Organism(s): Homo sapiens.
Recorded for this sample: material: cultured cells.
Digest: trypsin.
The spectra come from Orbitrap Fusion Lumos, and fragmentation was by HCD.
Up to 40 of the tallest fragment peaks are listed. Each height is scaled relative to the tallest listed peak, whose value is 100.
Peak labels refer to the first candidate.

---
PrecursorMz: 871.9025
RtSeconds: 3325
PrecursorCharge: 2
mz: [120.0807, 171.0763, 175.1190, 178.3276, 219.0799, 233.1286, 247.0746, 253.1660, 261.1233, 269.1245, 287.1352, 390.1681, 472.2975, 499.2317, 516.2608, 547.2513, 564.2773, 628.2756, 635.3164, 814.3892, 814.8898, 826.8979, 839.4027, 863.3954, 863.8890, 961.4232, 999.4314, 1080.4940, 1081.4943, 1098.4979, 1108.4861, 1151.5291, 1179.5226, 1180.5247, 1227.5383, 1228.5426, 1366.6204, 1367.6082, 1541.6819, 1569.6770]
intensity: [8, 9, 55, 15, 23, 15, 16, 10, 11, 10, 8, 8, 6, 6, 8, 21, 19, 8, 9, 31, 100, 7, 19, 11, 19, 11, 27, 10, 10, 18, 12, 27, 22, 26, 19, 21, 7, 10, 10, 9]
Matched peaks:
175.1190,y1 +R
564.2773,y4 +PYE
635.3164,y5 +A
839.4027,y7 +GF
999.4314,y8 +C(+57.02)
1098.4979,y9 +V
1227.5383,y10 +E
814.3892,y13(2+) +MIR
247.0746,b2 +DM
516.2608,b4 +IR
961.4232,b8
1108.4861,b9 +F
1179.5226,b10 +A
287.1352,y2-17
547.2513,y4-17
1080.4940,y9-18
1366.6204,y11-17
499.2317,b4-17
628.2756,b5-17
219.0799,a2
1151.5291,a10
863.3954,precursor-17(2+)
233.1286,int. PY-28
261.1233,int. PY
390.1681,int. PYE
120.0807,imm F
1081.4943,y9-18+i
1180.5247,b10+i
1228.5426,y10+i
Proposed peptide: DMIREVC(+57.02)GFAPYER (prob. 99%)
Monoisotopic mass: 1741.7916 Da; Error: -0.7 ppm; Species: Homo sapiens; Precursor neutral mass: 1741.790 Da; Stretches of unproven order: I3-R4, P11-E13